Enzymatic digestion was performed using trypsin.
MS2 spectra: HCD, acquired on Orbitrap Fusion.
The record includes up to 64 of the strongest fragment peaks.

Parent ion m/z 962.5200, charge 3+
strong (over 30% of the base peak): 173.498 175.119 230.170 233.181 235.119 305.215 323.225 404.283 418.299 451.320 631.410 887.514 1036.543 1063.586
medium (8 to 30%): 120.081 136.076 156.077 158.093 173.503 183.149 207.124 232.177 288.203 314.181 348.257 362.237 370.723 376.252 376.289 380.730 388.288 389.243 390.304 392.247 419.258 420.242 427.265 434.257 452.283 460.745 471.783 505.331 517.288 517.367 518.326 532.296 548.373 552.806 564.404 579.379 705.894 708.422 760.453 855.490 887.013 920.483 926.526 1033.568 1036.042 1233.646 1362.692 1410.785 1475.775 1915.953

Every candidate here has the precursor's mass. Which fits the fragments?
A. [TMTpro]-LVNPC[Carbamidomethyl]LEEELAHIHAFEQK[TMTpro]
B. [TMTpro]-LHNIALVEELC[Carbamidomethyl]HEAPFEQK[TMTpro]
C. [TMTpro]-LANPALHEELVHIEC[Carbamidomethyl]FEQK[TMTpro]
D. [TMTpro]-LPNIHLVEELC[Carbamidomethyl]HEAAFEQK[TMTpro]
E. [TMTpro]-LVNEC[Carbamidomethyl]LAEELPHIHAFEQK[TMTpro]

E. How many b and y ions does each candidate match? 10 for A, 6 for B, 5 for C, 6 for D and 18 for E.

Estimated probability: 99%
Annotation: immonium F = 120.08, whole tag = 305.22, a1 = 390.30, b1 = 418.30, y1 = 451.32, b2 = 517.37, y6++ = 532.30, y2 = 579.38, b3 = 631.41, y9++ = 705.89, y3 = 708.42, b4 = 760.45, y4 = 855.49, b5 = 920.48, y5 = 926.53, b6 = 1033.57, y6 = 1063.59, b8 = 1233.65, b9 = 1362.69, y9 = 1410.79, b10 = 1475.78